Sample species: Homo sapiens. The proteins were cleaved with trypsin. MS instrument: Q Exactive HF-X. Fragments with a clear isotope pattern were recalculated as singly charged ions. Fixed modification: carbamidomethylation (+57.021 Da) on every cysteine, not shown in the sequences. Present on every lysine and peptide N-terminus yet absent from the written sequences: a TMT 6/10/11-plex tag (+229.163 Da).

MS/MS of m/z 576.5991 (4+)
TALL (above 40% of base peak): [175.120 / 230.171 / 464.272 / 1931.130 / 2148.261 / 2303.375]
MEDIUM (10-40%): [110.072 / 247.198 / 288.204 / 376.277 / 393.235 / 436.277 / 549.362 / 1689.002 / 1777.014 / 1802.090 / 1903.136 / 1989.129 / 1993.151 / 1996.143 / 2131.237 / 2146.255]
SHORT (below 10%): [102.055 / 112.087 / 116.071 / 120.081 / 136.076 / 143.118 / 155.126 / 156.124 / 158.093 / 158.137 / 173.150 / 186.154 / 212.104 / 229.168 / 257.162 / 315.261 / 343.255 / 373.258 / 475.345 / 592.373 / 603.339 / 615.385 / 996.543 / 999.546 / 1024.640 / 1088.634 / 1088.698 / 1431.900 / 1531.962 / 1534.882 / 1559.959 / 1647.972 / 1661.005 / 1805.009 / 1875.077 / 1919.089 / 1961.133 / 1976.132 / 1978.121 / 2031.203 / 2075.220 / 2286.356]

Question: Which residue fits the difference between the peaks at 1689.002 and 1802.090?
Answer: Between the peaks lies a gap of 113.088, matching leucine or isoleucine (L/I), for which the residue mass is 113.084.

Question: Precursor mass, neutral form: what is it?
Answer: 2302.367 Da, found by subtracting 1.00728 from the m/z and multiplying the difference by 4.

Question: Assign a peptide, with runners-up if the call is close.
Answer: LMEKKNQELEVVR
Probability: 99%
Other candidates: none close

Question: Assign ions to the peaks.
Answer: precursor = 2303.375, whole tag = 230.171, y1 = 175.120, b10 = 1931.130, b8 = 1689.002, b9 = 1802.090, a10 = 1903.136, y3 = 373.258, b1 = 343.255, y1-NH3 = 158.093, y5 = 615.385, a8 = 1661.005, y12 = 1961.133, a1 = 315.261, Imm-E = 102.055, b6 = 1431.900, b7 = 1559.959, Imm-R-NH3 = 112.087, y2-NH3 = 257.162, b3 = 603.339, a7 = 1531.962

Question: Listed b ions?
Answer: b1, b3, b6, b7, b8, b9 and b10.

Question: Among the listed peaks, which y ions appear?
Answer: y1, y3, y5 and y12.